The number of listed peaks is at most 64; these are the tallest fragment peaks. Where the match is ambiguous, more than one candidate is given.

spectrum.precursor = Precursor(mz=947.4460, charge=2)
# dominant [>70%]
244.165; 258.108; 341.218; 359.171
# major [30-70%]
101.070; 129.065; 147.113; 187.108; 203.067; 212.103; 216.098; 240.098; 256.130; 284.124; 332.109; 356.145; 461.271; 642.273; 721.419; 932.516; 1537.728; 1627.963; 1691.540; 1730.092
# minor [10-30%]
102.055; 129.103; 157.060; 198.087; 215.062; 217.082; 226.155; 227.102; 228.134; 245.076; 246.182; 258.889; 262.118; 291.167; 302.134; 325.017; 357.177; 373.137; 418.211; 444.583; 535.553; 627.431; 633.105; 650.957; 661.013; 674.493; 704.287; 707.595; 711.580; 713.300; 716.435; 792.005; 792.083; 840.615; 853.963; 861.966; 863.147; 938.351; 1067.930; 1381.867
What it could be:
1. VSDEQNDSSPNFLSQVK, probability 90%
PTMs: none | Theoretical neutral mass: 1892.8752 Da | Cleavages seen: 7 of 16 | Order not fixed by the main ion series: V1-S2, E4-S9, P10-N11, F12-L13, S14-Q15
Explained peaks: 147.11 = y1+; 246.18 = y2+; 461.27 = y4+; 721.42 = y6+; 932.52 = y8+; 187.11 = b2+; 302.13 = b3+; 129.10 = y1-H2O+; 284.12 = b3-H2O+; 101.07 = imm. Q; 102.06 = imm. E

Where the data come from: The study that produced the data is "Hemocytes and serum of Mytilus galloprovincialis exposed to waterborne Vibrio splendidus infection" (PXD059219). Derived from Mytilus galloprovincialis. Mediterranean mussels were challenged with waterborne Vibrio splendidus for 24 hours and hemolymph proteomes were compared with unchallenged controls. Hemocytes and serum were analysed separately, each as a TMT 10-plex of 5 control and 5 infected pools, fractionated into 8 high-pH fractions. Conditions of this sample: run type: fraction series; material: hemocytes; tmt mix: 5 control and 5 Vibrio splendidus infected pools; fraction: high pH fraction 1. Protein digestion was performed with trypsin. Analysis was carried out on LTQ Orbitrap Elite.